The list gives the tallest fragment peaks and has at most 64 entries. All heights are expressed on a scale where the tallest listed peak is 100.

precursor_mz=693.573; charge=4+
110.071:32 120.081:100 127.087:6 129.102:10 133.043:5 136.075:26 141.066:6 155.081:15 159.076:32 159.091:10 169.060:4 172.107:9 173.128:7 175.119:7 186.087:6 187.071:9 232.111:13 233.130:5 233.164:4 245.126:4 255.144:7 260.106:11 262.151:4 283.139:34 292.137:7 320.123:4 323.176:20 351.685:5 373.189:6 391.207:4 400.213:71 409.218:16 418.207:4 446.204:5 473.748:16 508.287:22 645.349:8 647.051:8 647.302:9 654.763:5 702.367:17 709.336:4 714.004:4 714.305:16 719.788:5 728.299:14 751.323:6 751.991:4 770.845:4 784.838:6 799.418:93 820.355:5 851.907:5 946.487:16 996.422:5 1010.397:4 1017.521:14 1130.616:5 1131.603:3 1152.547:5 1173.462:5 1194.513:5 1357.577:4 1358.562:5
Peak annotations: imm(H) = 110.071, imm(F) = 120.081, int PG-CO = 127.087, imm(Y) = 136.075, int PG = 155.081, a2 = 159.076, b2-H2O = 169.060, y1 = 175.119, int GQ = 186.087, b2 = 187.071, y2-NH3 = 245.126, y2 = 262.151, int PGQ = 283.139, int DGF = 320.123, y5^2 = 323.176, y6^2 = 351.685, int AFPG = 373.189, y3-H2O = 391.207, y7^2 = 400.213, y3 = 409.218, int PGQY = 446.204, y8^2 = 473.748, y4 = 508.287, y5 = 645.349, y23^4 = 647.051, y23^4 isotope = 647.302, y6 = 702.367, y19^3 = 714.004, y7 = 799.418, y8 = 946.487, y9 = 1017.521, y10 = 1130.616
Matches:
- DAPGQYGAYFHDDGFLAFPGHVFSR, 99%
Elemental formula: C130H171N33O36
Calculated mass: 2770.2564 Da
Intensity explained: 75%
Bonds covered: 12 of 24
Protein: Basement membrane-specific heparan sulfate proteoglycan core protein (HSPG2, P98160)

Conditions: Species: Homo sapiens. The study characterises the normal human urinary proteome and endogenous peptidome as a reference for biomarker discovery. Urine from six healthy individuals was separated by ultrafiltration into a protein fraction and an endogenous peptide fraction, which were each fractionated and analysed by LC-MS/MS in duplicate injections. Tandem mass spectra were obtained by HCD.